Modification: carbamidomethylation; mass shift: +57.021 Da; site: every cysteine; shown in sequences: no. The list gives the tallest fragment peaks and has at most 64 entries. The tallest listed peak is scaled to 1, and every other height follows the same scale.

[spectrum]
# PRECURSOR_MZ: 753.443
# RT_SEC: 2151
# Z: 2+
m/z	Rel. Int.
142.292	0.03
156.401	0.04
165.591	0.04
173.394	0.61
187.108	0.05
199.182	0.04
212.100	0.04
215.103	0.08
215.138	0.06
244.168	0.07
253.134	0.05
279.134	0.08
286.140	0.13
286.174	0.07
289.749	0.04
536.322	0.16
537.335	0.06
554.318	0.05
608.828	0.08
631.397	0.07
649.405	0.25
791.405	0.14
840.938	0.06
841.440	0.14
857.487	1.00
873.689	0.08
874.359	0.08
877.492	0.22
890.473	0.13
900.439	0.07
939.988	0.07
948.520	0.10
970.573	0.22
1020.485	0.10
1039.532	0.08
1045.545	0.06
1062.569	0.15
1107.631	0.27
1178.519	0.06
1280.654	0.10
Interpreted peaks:
y8 857.487
y9 +L 970.573
y10 +H 1107.631
y10(2+) 554.318
b3 +LAT 286.174
b5 +IH 536.322
b6 +L 649.405
b6-H2O 631.397
Likeliest peptide: LATIHLPGILSSQR
Confidence: very likely, 90%
Modified residues: none
Elemental formula: C67H116N20O19
Monoisotopic mass: 1504.8726 Da
Intensity explained: 40%
Cleavages seen: 4 of 13
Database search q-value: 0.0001
Protein: Orc1-like AAA ATPase domain-containing protein (FEAC_20330, A0A0D8FSQ2)
Protein positions: 83-96
Observed mass: 1504.871 Da

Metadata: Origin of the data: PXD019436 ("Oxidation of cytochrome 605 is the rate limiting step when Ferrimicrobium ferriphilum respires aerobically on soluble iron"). Sampled organism(s): Ferrimicrobium acidiphilum DSM 19497. Sample conditions: run type: fraction series; strain: DSM 19497; material: cells; fraction: basic reverse phase fraction 04. Peptides were produced with trypsin as the protease. How were the spectra acquired? On Orbitrap Fusion, using HCD.